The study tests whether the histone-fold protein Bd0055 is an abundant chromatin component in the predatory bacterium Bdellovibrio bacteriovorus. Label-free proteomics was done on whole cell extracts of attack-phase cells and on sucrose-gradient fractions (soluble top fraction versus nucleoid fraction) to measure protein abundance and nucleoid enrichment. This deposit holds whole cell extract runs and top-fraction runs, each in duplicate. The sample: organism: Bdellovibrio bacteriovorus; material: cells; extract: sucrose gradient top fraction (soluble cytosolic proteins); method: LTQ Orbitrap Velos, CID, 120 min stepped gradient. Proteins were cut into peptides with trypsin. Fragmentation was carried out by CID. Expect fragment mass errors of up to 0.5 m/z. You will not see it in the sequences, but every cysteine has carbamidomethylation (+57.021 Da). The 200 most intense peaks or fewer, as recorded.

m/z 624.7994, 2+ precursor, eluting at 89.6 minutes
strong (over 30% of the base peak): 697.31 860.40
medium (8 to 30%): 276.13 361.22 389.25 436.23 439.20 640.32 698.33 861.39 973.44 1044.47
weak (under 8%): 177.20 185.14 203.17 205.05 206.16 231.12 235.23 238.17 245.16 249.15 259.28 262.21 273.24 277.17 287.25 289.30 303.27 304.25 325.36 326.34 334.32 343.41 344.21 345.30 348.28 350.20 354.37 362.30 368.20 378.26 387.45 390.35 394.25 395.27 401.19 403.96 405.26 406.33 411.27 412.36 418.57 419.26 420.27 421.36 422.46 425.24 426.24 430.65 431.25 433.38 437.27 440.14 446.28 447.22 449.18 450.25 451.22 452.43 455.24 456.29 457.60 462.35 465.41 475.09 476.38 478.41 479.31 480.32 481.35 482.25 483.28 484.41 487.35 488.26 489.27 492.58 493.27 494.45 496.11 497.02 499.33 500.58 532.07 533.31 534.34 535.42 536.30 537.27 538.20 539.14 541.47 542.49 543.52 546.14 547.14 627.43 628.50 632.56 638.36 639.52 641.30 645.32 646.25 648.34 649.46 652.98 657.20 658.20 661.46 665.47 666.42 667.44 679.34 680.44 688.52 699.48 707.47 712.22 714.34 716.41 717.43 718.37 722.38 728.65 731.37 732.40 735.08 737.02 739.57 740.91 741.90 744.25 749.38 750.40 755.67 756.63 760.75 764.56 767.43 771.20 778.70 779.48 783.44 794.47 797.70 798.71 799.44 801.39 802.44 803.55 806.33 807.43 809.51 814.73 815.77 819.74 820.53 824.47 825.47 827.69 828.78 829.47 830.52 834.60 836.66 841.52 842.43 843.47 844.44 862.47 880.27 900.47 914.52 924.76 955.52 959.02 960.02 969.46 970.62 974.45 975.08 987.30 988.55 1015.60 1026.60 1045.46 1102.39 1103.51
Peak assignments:
- y(2) +DK, 262.21
- y(3) +Y, 425.24
- y(4) +G, 482.25
- y(6) +GT, 640.32
- y(7) +G, 697.31
- y(8) +Y, 860.40
- y(8)^2, 430.65
- y(9) +I, 973.44
- y(9)^2, 487.35
- y(10) +A, 1044.47
- b(2) +GF, 205.05
- b(3) +A, 276.13
- b(4) +I, 389.25
- b(9), 824.47
- b(11) +YD, 1102.39
- y(7)-18, 679.34
- y(8)-18, 842.43
- b(8)-18, 749.38
- a(2), 177.20
- a(4), 361.22
- b(4) iso1, 390.35
- y(3) iso1, 426.24
- y(4) iso1, 483.28
- y(6) iso1, 641.30
- y(7)-18 iso1, 680.44
- y(7) iso1, 698.33
- b(8)-18 iso1, 750.40
- b(9) iso1, 825.47
- y(8)-18 iso1, 843.47
- y(8) iso1, 861.39
- y(9) iso1, 974.45
- y(10) iso1, 1045.46
- b(11) iso1, 1103.51
Sequence: GFAIYGGTGYDK, probability 99%
Theoretical neutral mass: 1247.5823 Da; Precursor mass error: +1.6 ppm; Order taken from the database: G1-F2, G7-T8